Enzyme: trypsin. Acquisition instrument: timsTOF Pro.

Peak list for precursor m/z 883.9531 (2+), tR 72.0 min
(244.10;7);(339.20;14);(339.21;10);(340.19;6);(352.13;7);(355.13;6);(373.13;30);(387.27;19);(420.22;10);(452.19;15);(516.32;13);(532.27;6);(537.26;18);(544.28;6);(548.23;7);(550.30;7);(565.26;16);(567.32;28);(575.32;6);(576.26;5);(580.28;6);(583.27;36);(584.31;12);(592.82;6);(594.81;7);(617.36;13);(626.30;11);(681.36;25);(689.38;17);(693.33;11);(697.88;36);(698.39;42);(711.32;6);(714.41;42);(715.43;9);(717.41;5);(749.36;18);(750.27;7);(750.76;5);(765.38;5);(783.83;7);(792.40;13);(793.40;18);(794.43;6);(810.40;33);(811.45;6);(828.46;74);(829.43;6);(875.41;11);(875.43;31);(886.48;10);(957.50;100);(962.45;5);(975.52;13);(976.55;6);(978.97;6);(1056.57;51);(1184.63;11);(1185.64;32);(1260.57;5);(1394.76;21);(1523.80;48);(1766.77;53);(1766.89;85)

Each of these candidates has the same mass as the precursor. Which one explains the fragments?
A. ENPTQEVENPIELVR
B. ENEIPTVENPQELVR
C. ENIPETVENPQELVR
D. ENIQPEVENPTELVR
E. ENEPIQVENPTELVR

Best fit: E
Count the b and y ions that match: 3 for A, 9 for B, 6 for C, 10 for D and 16 for E.

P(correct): 99%
Assigned peaks:
957.50: y8
1766.89: p
828.46: y7
1056.57: y9
1523.80: y13
698.39: y12^2+ 13C
714.41: y6
583.27: b5
697.88: y12^2+
810.40: b7
875.43: p-NH3^2+
373.13: b3
567.32: PIQVE internal
681.36: PIQVEN internal
1394.76: y12
387.27: y3
689.38: y12-NH3^2+
565.26: b5-H2O
339.20: PIQ internal
617.36: y5
792.40: b7-H2O
516.32: y4
584.31: y10-NH3^2+
693.33: b6-H2O
1184.63: y10
355.13: b3-H2O
592.82: y10^2+
711.32: b6